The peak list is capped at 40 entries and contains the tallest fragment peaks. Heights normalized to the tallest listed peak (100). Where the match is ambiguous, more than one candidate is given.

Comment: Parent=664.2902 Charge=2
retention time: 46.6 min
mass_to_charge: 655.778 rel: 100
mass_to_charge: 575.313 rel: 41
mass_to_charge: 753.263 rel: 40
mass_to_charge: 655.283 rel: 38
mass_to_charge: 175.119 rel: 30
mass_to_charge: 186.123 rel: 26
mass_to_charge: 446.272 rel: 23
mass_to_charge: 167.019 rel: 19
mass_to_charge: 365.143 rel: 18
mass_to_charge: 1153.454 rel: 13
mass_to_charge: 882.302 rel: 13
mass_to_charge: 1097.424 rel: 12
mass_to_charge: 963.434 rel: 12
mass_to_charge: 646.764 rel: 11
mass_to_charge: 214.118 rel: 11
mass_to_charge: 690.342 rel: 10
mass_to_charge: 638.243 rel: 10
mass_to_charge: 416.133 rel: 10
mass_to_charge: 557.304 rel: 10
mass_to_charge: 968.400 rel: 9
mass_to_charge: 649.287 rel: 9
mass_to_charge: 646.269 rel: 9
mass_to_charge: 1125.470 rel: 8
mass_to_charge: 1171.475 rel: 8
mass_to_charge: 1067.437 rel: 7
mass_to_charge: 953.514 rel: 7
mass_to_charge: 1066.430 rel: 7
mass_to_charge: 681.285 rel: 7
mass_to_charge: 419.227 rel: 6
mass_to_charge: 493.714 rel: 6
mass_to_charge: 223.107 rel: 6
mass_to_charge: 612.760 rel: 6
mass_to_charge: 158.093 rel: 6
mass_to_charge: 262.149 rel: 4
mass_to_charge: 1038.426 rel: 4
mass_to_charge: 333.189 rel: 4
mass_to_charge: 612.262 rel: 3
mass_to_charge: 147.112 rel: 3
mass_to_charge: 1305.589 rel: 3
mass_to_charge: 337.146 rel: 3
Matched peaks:
175.119 → y1 +R
262.149 → y2 +S
333.189 → y3 +A
446.272 → y4 +L
575.313 → y5 +E
690.342 → y6 +D
963.434 → y9 +SGE
214.118 → b2 +NV
365.143 → b3 +E[Cation:Na]
638.243 → b6 +SGE
753.263 → b7 +D
882.302 → b8 +E
1066.430 → b10 +LA
1153.454 → b11 +S
158.093 → y1-NH3
557.304 → y5-H2O
1097.424 → y10-NH3
186.123 → a2
337.146 → a3
1038.426 → a10
1125.470 → a11
655.283 → parent-H2O^2+
655.778 → parent-NH3^2+
1067.437 → b10 M+1
First choice: NVESGEDELASR plus a sodium ion in place of a proton (+21.982 Da), site not determined (confidence 0.90)
Protein's organism: Rattus norvegicus

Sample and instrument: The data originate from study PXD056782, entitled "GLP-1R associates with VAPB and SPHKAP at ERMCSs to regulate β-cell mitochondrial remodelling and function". The sample was prepared from Rattus norvegicus. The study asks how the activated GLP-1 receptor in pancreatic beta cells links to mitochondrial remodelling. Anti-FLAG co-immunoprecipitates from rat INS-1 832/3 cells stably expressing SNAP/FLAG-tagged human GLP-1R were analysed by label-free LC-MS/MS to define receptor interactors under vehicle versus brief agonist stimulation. Sample conditions: material: beta cell line (insulinoma cells); extract: anti-FLAG co-immunoprecipitate, on-bead tryptic digest. Digestion was done with trypsin. Instrument: Q Exactive; fragmentation: HCD.